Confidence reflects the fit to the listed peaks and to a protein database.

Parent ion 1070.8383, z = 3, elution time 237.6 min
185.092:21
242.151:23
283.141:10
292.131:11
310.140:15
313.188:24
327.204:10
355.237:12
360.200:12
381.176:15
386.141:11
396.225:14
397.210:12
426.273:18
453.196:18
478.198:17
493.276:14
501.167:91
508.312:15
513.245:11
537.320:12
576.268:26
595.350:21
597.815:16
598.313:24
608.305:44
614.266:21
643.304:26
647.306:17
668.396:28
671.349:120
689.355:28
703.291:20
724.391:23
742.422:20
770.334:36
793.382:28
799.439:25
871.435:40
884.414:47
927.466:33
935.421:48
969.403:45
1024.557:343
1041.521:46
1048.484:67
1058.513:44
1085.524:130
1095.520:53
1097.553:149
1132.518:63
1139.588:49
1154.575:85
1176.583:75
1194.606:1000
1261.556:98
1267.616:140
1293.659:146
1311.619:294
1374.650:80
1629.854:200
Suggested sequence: DPPANLFEDM(ox)DLNKDGEVPPEEFSTFIK 0.90
PTMs: oxidation on M10
Formula: C143H212N32O50S
Precursor mass error: +5.6 ppm
Matched intensity: 42%
Cleavages seen: 10 of 27
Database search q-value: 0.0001
From protein: Peptidyl-prolyl cis-trans isomerase FKBP10 (FKBP10, Q96AY3)
Position in protein: 500-527
Species: Homo sapiens
Neutral mass: 3209.493 Da
Order not shown by the fragments: D1-P3, N5-L6, F7-E8, D9-E17, P20-E22, T25-K28
Identified fragments: 508.312 (y4), 595.350 (y5), 742.422 (y6), 1097.553 (y9), 1194.606 (y10), 597.815 (y10^2+), 1293.659 (y11), 310.140 (b3), 381.176 (b4), 608.305 (b6), 884.414 (b8), 724.391 (y6-H2O), 1176.583 (y10-H2O), 292.131 (b3-H2O), 478.198 (b5-NH3), 1048.484 (b19-H2O^2+), 185.092 (a2), 283.141 (PAN internal), 396.225 (PANL internal), 453.196 (PPEE internal), 493.276 (PPANL internal)

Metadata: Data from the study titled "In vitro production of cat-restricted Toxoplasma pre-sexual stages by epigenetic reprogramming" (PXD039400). Organisms in this study: Homo sapiens and Toxoplasma gondii RH. Conditions of this sample: strain: RH AP2XII-1 mAID / AP2XI-2 mAID; material: infected human foreskin fibroblast cells; genotype: AP2XII-1 and AP2XI-2 conditional double knockdown (auxin-inducible degron); treatment: indole-3-acetic acid (AP2 depletion); time: 48 h; medium: DMEM with 10% fetal bovine serum. The digestion used trypsin. MS/MS acquired on Q Exactive HF.